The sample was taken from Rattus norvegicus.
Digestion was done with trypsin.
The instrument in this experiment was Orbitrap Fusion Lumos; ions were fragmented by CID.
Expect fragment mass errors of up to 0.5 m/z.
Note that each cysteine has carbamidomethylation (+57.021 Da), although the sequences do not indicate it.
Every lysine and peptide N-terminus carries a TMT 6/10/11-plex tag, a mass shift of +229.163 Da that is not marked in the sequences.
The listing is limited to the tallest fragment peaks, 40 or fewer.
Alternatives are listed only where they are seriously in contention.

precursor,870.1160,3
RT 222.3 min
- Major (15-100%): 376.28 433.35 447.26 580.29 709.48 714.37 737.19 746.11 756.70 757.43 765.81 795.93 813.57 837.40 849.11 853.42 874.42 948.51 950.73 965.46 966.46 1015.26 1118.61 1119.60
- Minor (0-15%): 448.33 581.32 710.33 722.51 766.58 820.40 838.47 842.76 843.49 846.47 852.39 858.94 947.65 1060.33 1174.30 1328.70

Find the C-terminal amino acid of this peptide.
Lysine, i.e. K.

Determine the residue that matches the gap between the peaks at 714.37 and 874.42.
Observed 160.05, residue mass 160.03, matched to cysteine (C) with carbamidomethylation.

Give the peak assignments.
376.28 y1 +K, 433.35 y2 +G, 580.29 y3 +M[Oxidation], 709.48 y4 +E, 837.40 y5 +Q, 965.46 y6 +Q, 746.11 y11^2, 714.37 b4, 874.42 b5 +C, 1118.61 b7 +PF, 1328.70 b9 +PL, 722.51 b10^2 +D, 765.81 b11^2 +S, 950.73 b14^2 +LQQ, 1015.26 b15^2 +E, 820.40 y5-NH3, 858.94 y13-H2O^2, 813.57 b12-H2O^2, 846.47 a5, 581.32 y3 M+1, 710.33 y4 M+1, 838.47 y5 M+1, 966.46 y6 M+1, 1119.60 b7 M+1

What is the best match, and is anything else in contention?
1. LEELCPFPLDSLQQEM[Oxidation]GK	almost certain, 99%

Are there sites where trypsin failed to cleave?
Missed sites: 0.

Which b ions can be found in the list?
b4, b5, b7, b9, b10, b11, b14 and b15.